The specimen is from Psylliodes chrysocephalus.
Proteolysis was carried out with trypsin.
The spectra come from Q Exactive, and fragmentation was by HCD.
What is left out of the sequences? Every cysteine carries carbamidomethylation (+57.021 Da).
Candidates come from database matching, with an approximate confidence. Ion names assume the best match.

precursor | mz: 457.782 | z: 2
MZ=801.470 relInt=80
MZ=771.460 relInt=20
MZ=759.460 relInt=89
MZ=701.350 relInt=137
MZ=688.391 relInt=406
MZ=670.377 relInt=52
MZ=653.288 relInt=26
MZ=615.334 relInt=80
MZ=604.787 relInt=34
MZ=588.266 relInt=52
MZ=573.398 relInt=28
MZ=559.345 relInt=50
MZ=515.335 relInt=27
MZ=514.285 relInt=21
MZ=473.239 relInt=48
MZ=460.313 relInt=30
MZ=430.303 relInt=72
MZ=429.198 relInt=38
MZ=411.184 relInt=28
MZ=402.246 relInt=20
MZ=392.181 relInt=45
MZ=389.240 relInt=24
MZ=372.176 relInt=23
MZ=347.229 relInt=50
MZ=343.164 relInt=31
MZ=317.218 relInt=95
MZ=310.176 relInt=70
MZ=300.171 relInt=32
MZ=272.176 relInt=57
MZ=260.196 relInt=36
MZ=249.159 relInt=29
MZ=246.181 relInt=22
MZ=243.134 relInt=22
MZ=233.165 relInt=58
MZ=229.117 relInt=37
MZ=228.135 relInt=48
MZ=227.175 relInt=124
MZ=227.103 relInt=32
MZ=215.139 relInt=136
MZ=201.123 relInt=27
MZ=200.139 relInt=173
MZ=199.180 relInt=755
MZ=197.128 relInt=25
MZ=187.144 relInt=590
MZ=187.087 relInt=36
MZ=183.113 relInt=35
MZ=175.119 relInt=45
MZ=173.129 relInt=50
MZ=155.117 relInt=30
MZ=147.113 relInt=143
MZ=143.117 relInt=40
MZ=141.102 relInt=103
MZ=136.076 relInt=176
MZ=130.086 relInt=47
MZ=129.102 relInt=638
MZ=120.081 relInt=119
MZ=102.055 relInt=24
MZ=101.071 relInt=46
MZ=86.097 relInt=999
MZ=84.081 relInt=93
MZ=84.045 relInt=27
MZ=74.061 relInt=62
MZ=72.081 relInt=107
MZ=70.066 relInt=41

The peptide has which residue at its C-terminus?
K, that is, lysine.

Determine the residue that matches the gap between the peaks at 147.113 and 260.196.
The separation is 113.083, consistent with leucine or isoleucine (L/I) at residue mass 113.084.

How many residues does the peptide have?
A total of 8 residues.

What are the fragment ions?
imm. E-18 84.045 | imm. K-17 84.081 | imm. L/I 86.097 | imm. E 102.055 | y1-18 129.102 | y1-17 130.086 | y1 147.113 | a2 199.180 | IE-28 internal 215.139 | b2 227.175 | IE internal 243.134 | y2 260.196 | y3 317.218 | IEE internal 372.176 | EEIG internal 429.198 | y4 430.303 | y5 559.345 | y6-18 670.377 | y6 688.391 | y7 801.470

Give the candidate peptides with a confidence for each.
LIEEIGLK (confidence 99%)

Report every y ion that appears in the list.
y1, y2, y3, y4, y5, y6 and y7.

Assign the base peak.
m/z: 86.097 | Ion: imm. L/I | Description: the immonium ion of leucine or isoleucine

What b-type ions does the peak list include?
b2.